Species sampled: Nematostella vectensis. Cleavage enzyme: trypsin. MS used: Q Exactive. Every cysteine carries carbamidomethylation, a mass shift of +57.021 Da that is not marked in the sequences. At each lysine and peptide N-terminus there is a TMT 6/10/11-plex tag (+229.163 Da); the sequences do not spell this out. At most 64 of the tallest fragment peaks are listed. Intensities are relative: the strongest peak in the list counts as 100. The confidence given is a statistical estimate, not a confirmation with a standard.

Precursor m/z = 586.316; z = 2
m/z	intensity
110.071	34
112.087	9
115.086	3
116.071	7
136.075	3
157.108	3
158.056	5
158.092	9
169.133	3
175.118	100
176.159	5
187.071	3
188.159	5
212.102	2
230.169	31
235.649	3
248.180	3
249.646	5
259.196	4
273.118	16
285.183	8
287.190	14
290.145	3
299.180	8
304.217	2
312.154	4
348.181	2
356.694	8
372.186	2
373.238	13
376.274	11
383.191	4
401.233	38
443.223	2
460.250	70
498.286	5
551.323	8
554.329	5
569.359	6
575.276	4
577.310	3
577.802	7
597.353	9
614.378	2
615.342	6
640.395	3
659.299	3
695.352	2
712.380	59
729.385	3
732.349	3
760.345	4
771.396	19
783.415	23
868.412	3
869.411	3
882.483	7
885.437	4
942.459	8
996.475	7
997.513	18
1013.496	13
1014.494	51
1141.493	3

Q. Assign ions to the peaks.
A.
ion	m/z
y(1)	175.118
y(2)	290.145
y(4)	460.250
y(5)	575.276
y(7)	771.396
y(8)	885.437
y(8) 2+	443.223
b(1)	287.190
b(2)	401.233
b(3)	498.286
b(4)	597.353
b(5)	712.380
b(6)	783.415
b(7)	882.483
b(8)	997.513
y(1)-H2O	157.108
y(1)-NH3	158.092
y(2)-NH3	273.118
y(3)-NH3	372.186
y(8)-NH3	868.412
b(5)-NH3	695.352
a(1)	259.196
a(2)	373.238
a(4)	569.359
p-H2O 2+	577.310
p-NH3 2+	577.802
int(DA)	187.071
int(NP)	212.102
int(PVD)	312.154
int(PVDA)	383.191
imm R-NH3	112.087
cleaved tag	230.169
y(8)-NH3 isotope	869.411

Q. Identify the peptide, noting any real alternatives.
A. GNPVDAVDR, 0.99

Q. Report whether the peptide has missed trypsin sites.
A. Missed cleavages: none.

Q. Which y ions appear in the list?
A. y1, y2, y4, y5, y7 and y8.